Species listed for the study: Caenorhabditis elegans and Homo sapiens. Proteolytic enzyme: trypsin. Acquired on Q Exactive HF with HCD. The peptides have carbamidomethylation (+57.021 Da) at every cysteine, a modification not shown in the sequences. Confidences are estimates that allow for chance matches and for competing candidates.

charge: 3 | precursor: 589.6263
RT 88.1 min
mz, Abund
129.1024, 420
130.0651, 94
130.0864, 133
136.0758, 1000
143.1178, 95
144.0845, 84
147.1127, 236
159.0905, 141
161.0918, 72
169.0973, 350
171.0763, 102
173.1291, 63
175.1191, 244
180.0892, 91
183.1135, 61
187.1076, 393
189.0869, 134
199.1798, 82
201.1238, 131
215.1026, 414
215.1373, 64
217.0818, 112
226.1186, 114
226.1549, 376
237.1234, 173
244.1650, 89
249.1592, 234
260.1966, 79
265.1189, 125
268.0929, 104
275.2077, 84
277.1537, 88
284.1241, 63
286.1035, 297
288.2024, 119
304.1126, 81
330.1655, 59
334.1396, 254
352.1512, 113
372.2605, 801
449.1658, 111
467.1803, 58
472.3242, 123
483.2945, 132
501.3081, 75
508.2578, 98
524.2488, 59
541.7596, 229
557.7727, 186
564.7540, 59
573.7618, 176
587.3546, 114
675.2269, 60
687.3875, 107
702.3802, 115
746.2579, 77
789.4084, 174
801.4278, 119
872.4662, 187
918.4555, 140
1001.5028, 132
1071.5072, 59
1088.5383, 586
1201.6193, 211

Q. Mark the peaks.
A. 136.0758 is immonium Y | 372.2605 is y3 | 1088.5383 is y9 | 129.1024 is y1-H2O | 215.1026 is b2 | 187.1076 is a2 | 226.1549 is int PK | 286.1035 is int DST-H2O | 334.1396 is int STY-H2O | 147.1127 is y1 | 249.1592 is int YL-CO | 1201.6193 is y10 | 872.4662 is y7 | 237.1234 is int TY-CO | 159.0905 is immonium W | 189.0869 is int ST | 130.0864 is y1-NH3 | 483.2945 is y4-H2O | 1001.5028 is y8 | 201.1238 is int LS | 265.1189 is int TY | 801.4278 is y6 | 352.1512 is int STY | 217.0818 is int SE | 687.3875 is y5 | 171.0763 is int ST-H2O | 277.1537 is int YL | 275.2077 is y2 | 304.1126 is int DST | 501.3081 is y4 | 161.0918 is int ST-CO | 284.1241 is b3-H2O | 173.1291 is int LS-CO | 183.1135 is int LS-H2O | 330.1655 is int LSE | 1071.5072 is y9-NH3 | 467.1803 is int DSTY

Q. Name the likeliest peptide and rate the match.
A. VDSTYLSEANWEPKK
Estimated confidence: 99%

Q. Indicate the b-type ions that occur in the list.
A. b2.

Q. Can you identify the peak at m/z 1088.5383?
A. Ion y9 is the peak at m/z 1088.5383: the last 9 residues (SEANWEPKK), charge 1+.